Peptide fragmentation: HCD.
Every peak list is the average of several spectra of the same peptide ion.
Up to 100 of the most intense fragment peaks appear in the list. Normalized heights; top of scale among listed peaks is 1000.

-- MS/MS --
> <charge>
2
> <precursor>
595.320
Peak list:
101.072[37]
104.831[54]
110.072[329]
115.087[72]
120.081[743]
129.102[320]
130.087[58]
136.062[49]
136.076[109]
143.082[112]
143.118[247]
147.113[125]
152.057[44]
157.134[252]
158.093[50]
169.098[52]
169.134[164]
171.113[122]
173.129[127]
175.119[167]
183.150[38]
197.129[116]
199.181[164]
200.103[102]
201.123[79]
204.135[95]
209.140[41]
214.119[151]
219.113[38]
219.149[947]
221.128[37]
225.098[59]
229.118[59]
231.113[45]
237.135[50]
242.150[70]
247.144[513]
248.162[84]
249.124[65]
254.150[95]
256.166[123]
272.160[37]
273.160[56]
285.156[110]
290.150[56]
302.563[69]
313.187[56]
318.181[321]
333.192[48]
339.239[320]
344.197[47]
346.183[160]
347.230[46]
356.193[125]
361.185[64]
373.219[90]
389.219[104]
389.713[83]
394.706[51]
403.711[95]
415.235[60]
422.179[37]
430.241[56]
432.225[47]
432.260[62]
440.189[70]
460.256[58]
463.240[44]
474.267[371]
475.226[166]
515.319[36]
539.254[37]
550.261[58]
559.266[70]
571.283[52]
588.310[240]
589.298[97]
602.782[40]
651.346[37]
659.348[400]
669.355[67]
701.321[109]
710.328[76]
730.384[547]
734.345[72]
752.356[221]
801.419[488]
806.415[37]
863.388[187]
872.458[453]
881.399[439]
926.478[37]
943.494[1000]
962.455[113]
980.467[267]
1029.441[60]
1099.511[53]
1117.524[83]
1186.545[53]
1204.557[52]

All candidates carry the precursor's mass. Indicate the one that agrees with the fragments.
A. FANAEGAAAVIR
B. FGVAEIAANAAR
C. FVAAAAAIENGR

C, peptide FVAAAAAIENGR. Number of matched b and y ions: 2 for A, 1 for B and 13 for C.

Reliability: 0.99
Fragment ions:
- 115.09: int. AA-CO
- 120.08: imm(F)
- 143.08: int. AA
- 143.12: int. VA-CO
- 158.09: y1-NH3
- 171.11: int. VA
- 175.12: y1
- 214.12: int. AAA
- 219.15: a2
- 242.15: int. VAA
- 247.14: b2
- 256.17: int. AAI
- 285.16: int. AAAA
- 313.19: int. VAAA
- 318.18: b3
- 346.18: y3
- 389.22: b4
- 432.26: a5
- 460.26: b5
- 475.23: y4
- 571.28: y5-NH3
- 588.31: y5
- 659.35: y6
- 730.38: y7
- 801.42: y8
- 872.46: y9
- 926.48: y10-NH3
- 943.49: y10